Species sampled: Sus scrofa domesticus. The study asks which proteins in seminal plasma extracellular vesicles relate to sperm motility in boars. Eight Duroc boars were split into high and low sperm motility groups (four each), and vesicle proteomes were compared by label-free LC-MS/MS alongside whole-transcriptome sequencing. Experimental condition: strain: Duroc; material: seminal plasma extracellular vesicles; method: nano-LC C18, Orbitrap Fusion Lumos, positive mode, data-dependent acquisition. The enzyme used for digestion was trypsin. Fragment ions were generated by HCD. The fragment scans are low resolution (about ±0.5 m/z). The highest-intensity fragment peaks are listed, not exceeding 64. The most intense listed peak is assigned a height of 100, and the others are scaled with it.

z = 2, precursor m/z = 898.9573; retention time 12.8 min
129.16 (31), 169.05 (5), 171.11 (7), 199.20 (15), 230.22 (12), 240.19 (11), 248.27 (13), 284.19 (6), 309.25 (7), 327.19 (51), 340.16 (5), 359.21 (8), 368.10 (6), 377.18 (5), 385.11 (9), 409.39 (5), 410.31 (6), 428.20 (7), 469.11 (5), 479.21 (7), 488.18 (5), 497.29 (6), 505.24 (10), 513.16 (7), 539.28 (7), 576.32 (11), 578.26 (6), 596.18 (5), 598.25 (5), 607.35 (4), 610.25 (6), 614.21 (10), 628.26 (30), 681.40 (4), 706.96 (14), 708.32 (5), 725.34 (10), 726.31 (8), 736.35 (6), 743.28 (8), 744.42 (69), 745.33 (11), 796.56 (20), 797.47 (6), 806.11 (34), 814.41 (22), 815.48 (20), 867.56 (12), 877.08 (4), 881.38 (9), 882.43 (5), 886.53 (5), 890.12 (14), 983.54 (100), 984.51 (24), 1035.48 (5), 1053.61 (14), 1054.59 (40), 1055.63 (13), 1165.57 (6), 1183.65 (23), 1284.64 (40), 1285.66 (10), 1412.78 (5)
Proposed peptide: GEPTKTEAPAAPAAQETK (prob. 99%)
Modified residues: none
Explained intensity: 71%
Bonds covered: 14 of 17
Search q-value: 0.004
Protein: Brain abundant membrane attached signal protein 1 (BASP1, A0A8D0PSH7)
Stretches of unproven order: G1-E2, P12-A13, T17-K18
Ion assignments: y(10) (983.54), y(7) (744.42), y(11) (1054.59), y(13) (1284.64), y(16)^2+ (806.11), y(1)-H2O (129.16), y(10) isotope (984.51), y(12) (1183.65), b(8) (814.41), y(8) (815.48), b(8)-H2O (796.56), y(14)^2+ (706.96), b(11) (1053.61), p-H2O^2+ (890.12), y(2) (248.27), y(11) isotope (1055.63), y(2)-H2O (230.22), y(5) (576.32), y(7) isotope (745.33), y(13) isotope (1285.66), y(4) (505.24), b(7)-H2O (725.34), b(6) (614.21), b(4) (385.11), y(3)-H2O (359.21), b(7) (743.28), b(5) (513.16), y(12)-H2O (1165.57), b(3) (284.19), y(9) (886.53), b(2)-H2O (169.05), y(3) (377.18), y(14) (1412.78), b(11)-H2O (1035.48), y(4)-NH3 (488.18)